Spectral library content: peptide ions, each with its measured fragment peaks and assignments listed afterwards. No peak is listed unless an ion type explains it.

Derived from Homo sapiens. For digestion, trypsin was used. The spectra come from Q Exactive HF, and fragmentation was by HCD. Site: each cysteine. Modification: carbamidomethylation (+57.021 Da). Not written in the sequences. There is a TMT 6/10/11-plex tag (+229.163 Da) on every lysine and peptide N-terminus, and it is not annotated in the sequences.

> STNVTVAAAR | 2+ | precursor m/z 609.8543
```
- 112.087,90 = imm. R-NH3
- 158.092,255 = y1-NH3
- 175.119,676 = y1
- 214.118,59 = int(AAA)
- 229.130,142 = y2-NH3
- 230.170,999 = whole tag
- 242.149,29 = int(VAA)
- 246.156,47 = y2
- 272.160,28 = int(TVA)
- 289.207,120 = a1
- 297.155,38 = int(TNV-H2O)
- 300.166,82 = y3-NH3
- 315.166,37 = int(TNV)
- 317.193,34 = y3
- 317.202,120 = b1
- 371.203,58 = y4-NH3
- 388.229,76 = y4
- 390.254,61 = a2
- 400.239,28 = b2-H2O
- 418.249,47 = b2
- 487.298,58 = y5
- 504.297,41 = a3
- 532.293,284 = b3
- 588.346,91 = y6
- 600.848,64 = prec-H2O^2+
- 603.365,131 = a4
- 631.362,289 = b4
- 687.413,64 = y7
- 714.398,281 = b5-H2O
- 732.409,437 = b5
- 784.428,39 = y8-NH3
- 801.458,75 = y8
- 803.481,35 = a6
- 813.465,49 = b6-H2O
- 831.476,161 = b6
- 902.511,283 = b7
- 973.552,71 = b8
```
Match confidence: very high, 99%